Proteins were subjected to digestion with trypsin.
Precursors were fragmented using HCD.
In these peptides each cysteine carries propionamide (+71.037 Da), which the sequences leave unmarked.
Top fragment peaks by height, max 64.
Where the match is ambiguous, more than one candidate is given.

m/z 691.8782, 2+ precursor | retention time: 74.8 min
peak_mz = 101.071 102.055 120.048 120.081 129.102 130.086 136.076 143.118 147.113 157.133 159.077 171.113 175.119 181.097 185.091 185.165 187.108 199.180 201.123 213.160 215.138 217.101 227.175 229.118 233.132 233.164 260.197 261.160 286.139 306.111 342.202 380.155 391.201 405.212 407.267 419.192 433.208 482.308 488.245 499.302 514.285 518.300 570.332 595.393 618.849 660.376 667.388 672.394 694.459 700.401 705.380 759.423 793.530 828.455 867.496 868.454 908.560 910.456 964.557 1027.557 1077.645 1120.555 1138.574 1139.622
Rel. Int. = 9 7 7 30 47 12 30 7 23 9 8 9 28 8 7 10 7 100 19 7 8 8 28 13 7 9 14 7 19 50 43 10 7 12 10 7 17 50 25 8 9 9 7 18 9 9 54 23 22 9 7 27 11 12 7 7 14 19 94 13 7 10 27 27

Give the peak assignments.
964.557 = y9, 667.388 = y6, 306.111 = b3, 175.119 = y1, 101.071 = imm Q, 159.077 = b2, 499.302 = y4, 419.192 = b4, 867.496 = y8, 391.201 = a4, 1077.645 = y10, 570.332 = y5

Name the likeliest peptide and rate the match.
- TGM[+15.9949]LPSLPAPVQR	99%